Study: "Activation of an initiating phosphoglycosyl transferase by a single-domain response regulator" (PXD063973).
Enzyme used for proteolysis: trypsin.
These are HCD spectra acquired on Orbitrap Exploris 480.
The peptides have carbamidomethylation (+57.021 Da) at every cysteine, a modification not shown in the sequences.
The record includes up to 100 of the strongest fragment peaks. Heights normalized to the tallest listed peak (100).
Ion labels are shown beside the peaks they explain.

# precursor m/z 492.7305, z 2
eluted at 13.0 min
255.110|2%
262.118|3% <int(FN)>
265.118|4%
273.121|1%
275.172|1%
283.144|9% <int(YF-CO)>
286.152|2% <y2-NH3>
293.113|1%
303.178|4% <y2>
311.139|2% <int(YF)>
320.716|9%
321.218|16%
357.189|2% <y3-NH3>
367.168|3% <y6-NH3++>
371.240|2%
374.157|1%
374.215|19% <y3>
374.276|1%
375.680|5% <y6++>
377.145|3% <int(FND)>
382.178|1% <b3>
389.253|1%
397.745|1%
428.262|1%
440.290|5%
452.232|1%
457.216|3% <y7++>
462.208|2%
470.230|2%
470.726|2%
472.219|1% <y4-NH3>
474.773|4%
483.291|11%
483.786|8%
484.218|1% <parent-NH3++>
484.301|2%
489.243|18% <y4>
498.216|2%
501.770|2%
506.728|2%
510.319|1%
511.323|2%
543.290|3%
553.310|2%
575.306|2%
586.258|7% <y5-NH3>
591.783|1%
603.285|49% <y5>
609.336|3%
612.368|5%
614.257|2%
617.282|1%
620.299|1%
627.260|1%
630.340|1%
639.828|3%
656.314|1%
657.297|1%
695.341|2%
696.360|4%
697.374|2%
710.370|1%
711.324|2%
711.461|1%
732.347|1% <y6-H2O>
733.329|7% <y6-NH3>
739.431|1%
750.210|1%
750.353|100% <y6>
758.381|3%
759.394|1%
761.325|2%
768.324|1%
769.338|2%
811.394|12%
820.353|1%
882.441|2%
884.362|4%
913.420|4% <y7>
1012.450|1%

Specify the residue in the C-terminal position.
That is arginine (R).

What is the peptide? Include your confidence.
AYFNDAQR
Confidence: almost certain, 99%
Alternative assignments: none close

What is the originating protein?
Chaperone protein DnaK (MXAN_3016, Q1D7Z8), residues 147 to 154; it is shared, with other genes numbering 1.

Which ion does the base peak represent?
The ion y6 gives the peak at m/z 750.353; it corresponds to the last 6 residues (FNDAQR), charge 1+.

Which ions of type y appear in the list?
y2, y3, y4, y5, y6 and y7.